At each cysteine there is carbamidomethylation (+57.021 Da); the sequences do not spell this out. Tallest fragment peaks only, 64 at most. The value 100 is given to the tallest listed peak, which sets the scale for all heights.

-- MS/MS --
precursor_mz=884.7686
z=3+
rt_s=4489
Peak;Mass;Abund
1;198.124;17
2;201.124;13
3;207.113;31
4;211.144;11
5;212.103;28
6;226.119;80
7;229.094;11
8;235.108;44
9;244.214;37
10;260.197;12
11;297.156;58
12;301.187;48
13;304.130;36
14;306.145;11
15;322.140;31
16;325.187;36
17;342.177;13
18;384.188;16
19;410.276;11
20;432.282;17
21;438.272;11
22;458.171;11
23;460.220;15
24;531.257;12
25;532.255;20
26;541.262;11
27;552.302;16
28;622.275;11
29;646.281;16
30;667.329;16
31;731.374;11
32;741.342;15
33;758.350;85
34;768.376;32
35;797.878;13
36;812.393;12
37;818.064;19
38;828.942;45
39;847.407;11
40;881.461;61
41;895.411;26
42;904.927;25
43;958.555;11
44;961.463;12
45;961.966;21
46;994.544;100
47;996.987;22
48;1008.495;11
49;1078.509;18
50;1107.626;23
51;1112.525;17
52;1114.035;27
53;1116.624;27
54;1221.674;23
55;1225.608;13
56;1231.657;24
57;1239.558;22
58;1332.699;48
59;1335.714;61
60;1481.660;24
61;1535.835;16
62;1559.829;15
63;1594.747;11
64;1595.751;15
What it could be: {"LSPQAYAIDVLNQCALHPEACPGK": "very high, 99%"}
Modifications: only the fixed ones; Monoisotopic mass: 2651.2836 Da; Error: +0.1 ppm; Intensity explained: 37%; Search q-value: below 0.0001; Source protein: Peptidase C1A papain C-terminal domain-containing protein (EHI_093970, C4LYI8); Location: 126-149; Neutral mass: 2651.284 Da
Peak annotations: 201.124 b2, 297.156 int PQA, 301.187 y3, 306.145 int AYA, 384.188 int SPQA, 458.171 int PEAC, 460.220 int PQAY, 531.257 int PQAYA, 532.255 y5, 731.374 b7, 741.342 y13²⁺, 758.350 y7, 797.878 y14²⁺, 818.064 y22³⁺, 847.407 y15²⁺, 895.411 y8, 904.927 y16²⁺, 961.463 y17²⁺, 961.966 y17²⁺+i, 996.987 y18²⁺, 1008.495 y9, 1078.509 y19²⁺, 1114.035 y20²⁺, 1239.558 y11, 1481.660 y13, 1594.747 y14, 1595.751 y14+i
Probable second peptide in the scan: IPNLTDGTANDIITAIK/2 at m/z 885.49, with 211.144 b2, 260.197 y2, 325.187 b3, 432.282 y4, 438.272 b4, 958.555 y9, 1112.525 b11, 1116.624 y11, 1225.608 b12, 1231.657 y12, 1332.699 y13, 1559.829 y15

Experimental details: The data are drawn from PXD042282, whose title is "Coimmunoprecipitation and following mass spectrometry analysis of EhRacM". Species of origin: Entamoeba histolytica HM-1:IMSS. The proteins underwent trypsin digestion. The instrument was Orbitrap Fusion Lumos.